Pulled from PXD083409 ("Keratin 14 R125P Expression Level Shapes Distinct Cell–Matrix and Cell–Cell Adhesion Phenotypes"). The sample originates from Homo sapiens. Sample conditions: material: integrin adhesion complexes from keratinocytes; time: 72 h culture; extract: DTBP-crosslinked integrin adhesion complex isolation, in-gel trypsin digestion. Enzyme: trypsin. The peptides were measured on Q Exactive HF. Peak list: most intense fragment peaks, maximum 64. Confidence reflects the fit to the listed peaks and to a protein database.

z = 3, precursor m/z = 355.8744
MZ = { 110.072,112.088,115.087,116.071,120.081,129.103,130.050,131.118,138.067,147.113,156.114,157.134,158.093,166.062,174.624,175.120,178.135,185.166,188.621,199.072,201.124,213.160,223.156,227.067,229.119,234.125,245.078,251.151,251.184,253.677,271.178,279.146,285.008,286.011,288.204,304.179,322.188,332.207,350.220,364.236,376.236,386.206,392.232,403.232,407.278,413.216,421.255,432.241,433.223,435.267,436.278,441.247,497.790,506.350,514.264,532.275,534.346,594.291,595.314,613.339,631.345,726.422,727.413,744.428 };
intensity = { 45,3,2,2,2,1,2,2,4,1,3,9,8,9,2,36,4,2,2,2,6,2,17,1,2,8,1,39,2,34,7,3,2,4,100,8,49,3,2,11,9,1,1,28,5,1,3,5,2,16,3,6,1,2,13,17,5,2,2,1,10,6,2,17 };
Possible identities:
* ALHLVEDLR	0.99
Mods: none
Cleavages seen: 8 of 8
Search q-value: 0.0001
Ion assignments:
y1	175.120
y2	288.204
y3	403.232
y4	532.275
y5	631.345
y6	744.428
y7^2	441.247
y8^2	497.790
b3	322.188
b5	534.346
y1-NH3	158.093
y2-NH3	271.178
y3-NH3	386.206
y4-H2O	514.264
y5-H2O	613.339
y6-H2O	726.422
y7-H2O^2	432.241
b3-H2O	304.179
a2	157.134
a5	506.350
internal LV-CO	185.166
internal VE-CO	201.124
internal LV	213.160
internal LH-CO	223.156
internal ED-H2O	227.067
internal VE	229.119
internal ED	245.078
internal LH	251.151
internal HLV	350.220
internal LHL	364.236
immonium H	110.072
immonium R-NH3	112.088